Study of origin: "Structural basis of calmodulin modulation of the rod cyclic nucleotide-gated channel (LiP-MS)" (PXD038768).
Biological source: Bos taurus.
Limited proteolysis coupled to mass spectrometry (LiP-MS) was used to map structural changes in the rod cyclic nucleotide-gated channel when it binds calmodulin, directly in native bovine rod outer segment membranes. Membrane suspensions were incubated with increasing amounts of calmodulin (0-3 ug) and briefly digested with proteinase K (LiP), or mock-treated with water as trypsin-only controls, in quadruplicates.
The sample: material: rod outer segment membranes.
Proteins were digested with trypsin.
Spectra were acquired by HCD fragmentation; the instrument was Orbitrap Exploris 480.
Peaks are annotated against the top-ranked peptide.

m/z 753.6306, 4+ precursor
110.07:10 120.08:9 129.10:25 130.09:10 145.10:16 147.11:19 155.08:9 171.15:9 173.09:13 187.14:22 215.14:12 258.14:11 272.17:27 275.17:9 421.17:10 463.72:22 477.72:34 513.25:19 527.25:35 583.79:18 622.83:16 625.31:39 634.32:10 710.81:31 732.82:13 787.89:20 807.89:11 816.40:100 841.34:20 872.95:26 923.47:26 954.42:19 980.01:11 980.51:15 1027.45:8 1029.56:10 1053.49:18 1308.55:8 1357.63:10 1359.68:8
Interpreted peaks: 816.40 -> y15++; 625.31 -> b11-H2O++; 527.25 -> b9++; 477.72 -> b8++; 923.47 -> y17++; 872.95 -> y16++; 129.10 -> y1-H2O; 187.14 -> internal LT-CO; 787.89 -> y14++; 841.34 -> b7; 954.42 -> b8; 147.11 -> y1; 1053.49 -> b9; 583.79 -> b10++; 622.83 -> y10++; 145.10 -> a2; 980.51 -> y18++ isotope; 173.09 -> b2; 215.14 -> internal LT; 807.89 -> y15-NH3++; 980.01 -> y18++; 258.14 -> y2-NH3; 110.07 -> imm H; 130.09 -> y1-NH3; 1029.56 -> y8; 634.32 -> b11++; 421.17 -> b7++; 155.08 -> b2-H2O; 275.17 -> y2; 1359.68 -> y11
What it could be:
1) ATAC[Carbamidomethyl]YHHLVLTIGGSADSQNLREELQK: 0.99
Modified residues: carbamidomethylation on C4 | Theoretical neutral mass: 3010.4931 Da | Error: +0.1 ppm | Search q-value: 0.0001 | Neutral mass: 3010.493 Da | Order taken from the database: A1-T2, A3-H7, G14-A16, S18-Q19, N20-L25